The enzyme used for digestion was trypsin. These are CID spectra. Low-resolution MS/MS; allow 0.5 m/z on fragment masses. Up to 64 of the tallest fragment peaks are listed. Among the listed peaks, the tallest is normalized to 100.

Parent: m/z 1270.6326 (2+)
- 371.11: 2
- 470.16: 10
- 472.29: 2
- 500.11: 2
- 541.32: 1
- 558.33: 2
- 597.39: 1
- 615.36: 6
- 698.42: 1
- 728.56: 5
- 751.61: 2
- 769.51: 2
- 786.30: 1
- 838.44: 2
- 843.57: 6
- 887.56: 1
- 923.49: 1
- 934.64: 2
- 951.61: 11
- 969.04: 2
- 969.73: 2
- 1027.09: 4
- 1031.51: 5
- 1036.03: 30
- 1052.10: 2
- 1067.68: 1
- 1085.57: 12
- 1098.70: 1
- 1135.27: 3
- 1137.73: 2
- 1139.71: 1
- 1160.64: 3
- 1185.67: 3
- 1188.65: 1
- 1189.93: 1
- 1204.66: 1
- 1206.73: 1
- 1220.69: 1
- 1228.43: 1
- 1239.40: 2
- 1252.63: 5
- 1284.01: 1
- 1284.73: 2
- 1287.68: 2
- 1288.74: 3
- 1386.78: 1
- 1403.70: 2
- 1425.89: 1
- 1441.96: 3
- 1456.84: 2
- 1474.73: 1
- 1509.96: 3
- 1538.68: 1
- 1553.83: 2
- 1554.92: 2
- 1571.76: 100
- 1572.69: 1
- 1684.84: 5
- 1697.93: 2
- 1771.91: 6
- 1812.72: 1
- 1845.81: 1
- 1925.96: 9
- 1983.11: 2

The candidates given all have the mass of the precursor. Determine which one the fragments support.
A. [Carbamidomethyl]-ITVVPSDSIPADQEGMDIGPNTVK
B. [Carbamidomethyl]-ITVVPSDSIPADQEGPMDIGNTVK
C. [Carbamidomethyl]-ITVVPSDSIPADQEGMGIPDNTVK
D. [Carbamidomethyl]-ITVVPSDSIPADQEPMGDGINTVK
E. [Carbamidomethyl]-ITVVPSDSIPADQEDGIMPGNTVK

Answer: A ([Carbamidomethyl]-ITVVPSDSIPADQEGMDIGPNTVK). Compare the matched b and y ions: 28 for A, 20 for B, 22 for C, 21 for D and 22 for E.

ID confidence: 0.90
Peak annotations: y6+ 615.36; y7+ 728.56; y8+ 843.57; y10+ 1031.51; y11+ 1160.64; y12+ 1288.74; y13+ 1403.70; y15+ 1571.76; y16+ 1684.84; y17+ 1771.91; y20++ 1036.03; y21++ 1085.57; y22++ 1135.27; y23++ 1185.67; b4+ 470.16; b7+ 769.51; b9+ 969.73; b11+ 1137.73; b12+ 1252.63; b14+ 1509.96; b16+ 1697.93; b18+ 1925.96; y14-H2O+ 1456.84; y15-H2O+ 1553.83; y20-H2O++ 1027.09; b9-H2O+ 951.61; y15-H2O+ isotope 1554.92; y15+ isotope 1572.69